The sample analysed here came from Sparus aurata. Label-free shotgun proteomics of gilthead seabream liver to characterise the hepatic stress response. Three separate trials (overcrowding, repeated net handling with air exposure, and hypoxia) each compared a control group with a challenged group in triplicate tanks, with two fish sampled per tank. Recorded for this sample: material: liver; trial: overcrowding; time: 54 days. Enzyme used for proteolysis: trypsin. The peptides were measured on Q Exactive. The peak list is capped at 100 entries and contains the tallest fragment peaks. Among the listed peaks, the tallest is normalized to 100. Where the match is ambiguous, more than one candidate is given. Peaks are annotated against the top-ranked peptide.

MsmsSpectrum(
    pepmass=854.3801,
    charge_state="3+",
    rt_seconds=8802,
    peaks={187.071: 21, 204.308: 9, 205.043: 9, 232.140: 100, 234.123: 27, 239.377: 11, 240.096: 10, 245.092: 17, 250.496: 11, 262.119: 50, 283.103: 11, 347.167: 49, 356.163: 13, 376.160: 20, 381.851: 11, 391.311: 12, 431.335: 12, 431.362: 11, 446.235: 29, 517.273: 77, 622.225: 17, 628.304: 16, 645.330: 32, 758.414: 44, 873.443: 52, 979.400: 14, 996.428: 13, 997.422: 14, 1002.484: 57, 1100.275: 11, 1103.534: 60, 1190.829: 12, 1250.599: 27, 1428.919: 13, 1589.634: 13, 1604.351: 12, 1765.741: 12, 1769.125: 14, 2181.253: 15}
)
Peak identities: [(232.140, "y2"), (347.167, "y3"), (446.235, "y4"), (517.273, "y5"), (645.330, "y6"), (758.414, "y7"), (873.443, "y8"), (1002.484, "y9"), (1103.534, "y10"), (1250.599, "y11"), (262.119, "b2"), (376.160, "b3"), (622.225, "b5"), (996.428, "b8"), (628.304, "y6-17"), (245.092, "b2-17"), (979.400, "b8-17"), (234.123, "a2"), (187.071, "int GE"), (997.422, "b8 13C")]
Peptide: NFNMDFNIGEEFTEDLQAVDGR
Certainty: 0.99
Molecular formula: C110H161N29O40S | Mass error: +0.3 ppm | Bond coverage: 14 of 21 | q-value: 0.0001 | Protein match: Cellular retinoic acid-binding protein 1 (rbp5, A0A671WK85) | Location: 63-84 | Species: Sparus aurata